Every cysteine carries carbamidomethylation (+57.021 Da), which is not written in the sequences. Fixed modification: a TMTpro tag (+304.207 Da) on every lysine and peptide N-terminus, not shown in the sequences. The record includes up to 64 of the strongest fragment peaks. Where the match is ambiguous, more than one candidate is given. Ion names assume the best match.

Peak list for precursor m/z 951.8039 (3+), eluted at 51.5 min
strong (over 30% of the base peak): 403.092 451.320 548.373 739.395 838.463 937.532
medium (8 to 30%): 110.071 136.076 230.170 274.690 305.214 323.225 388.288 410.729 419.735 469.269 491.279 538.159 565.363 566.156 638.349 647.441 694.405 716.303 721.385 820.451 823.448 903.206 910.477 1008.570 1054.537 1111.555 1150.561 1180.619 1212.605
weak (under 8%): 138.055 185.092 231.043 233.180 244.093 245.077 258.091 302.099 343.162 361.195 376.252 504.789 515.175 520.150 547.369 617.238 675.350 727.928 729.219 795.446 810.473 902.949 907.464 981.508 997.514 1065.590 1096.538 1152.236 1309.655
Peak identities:
y1 +K	451.320
y2 +N	565.363
y3 +E	694.405
y4 +E	823.448
y5 +S	910.477
y6 +S	997.514
y7 +G	1054.537
y8 +G	1111.555
y9 +T	1212.605
b1 +A	376.252
b2 +D	491.279
b3 +F	638.349
b4 +T	739.395
b5 +V	838.463
b6 +V	937.532
b7 +A	1008.570
b8 +G	1065.590
b9 +D	1180.619
b10 +E	1309.655
b4-H2O	721.385
b5-H2O	820.451
a5	810.473
internal EN	244.093
internal DE	245.077
internal GDE	302.099
internal VAGD	343.162
whole tag	305.214
Peptide candidates:
  ADFTVVAGDEGSSTTGGSSEENK: 99%
Formula: C106[13C]14H191N27[15N]4O48
Theoretical neutral mass: 2852.3809 Da
Error: +3.1 ppm
Bond coverage: 19 of 22
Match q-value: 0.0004
Source protein: DNA ligase 3 (LIG3, P49916)
Location: 836-858
Protein's organism: Homo sapiens
Residues the ladder does not order: G11-T14

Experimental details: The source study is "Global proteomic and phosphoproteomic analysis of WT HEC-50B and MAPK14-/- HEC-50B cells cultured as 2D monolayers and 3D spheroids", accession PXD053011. Taxonomy: Homo sapiens. Conditions of this sample: strain: HEC-50B; material: cells; time: 12 days culture; extract: phosphopeptides (Fe-NTA enrichment); mixed conditions: wild type and MAPK14 knockout, 2D monolayer and 3D spheroid; fraction: 2. Digested with trypsin. Note that the data were acquired on Orbitrap Exploris 480 with HCD fragmentation.